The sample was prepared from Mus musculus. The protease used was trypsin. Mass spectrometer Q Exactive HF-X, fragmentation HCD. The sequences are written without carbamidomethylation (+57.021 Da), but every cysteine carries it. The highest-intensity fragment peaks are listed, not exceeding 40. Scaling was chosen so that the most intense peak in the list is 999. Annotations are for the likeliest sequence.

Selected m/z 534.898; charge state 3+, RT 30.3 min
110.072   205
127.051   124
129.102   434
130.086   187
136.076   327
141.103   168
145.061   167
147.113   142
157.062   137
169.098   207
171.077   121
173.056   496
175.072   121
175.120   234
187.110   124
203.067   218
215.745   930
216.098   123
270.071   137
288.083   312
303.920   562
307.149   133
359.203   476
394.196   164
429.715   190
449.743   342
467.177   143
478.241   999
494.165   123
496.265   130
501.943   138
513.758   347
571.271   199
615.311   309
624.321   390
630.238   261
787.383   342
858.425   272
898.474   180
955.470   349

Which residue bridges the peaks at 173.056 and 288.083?
A gap of 115.027 fits aspartate (D), residue mass 115.027.

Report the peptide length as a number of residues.
Residues: 16.

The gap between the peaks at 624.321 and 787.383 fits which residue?
The residue matching the gap of 163.062 is tyrosine (Y), residue mass 163.063.

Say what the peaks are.
175.120  y1 +R
359.203  y3 +PS
496.265  y4 +H
624.321  y6 +GA
787.383  y7 +Y
394.196  y7²⁺
858.425  y8 +A
429.715  y8²⁺
955.470  y9 +P
478.241  y9²⁺
513.758  y10²⁺ +A
571.271  y11²⁺ +D
173.056  b2 +N[Deamidated]G
288.083  b3 +D
270.071  b3-H2O
145.061  a2
141.103  internal-AP-CO
157.062  internal-SS-H2O
169.098  internal-AP
175.072  internal-SS
203.067  internal-DS
110.072  imm(H)
136.076  imm(Y)

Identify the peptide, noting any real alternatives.
N[Deamidated]GDSSDAPAYGAHPSR [0.98]

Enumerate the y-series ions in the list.
y1, y3, y4, y6, y7, y8, y9, y10 and y11.

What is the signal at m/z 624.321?
m/z 624.321 is y6: the last 6 residues (GAHPSR), charge 1+.

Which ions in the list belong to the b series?
b2 and b3.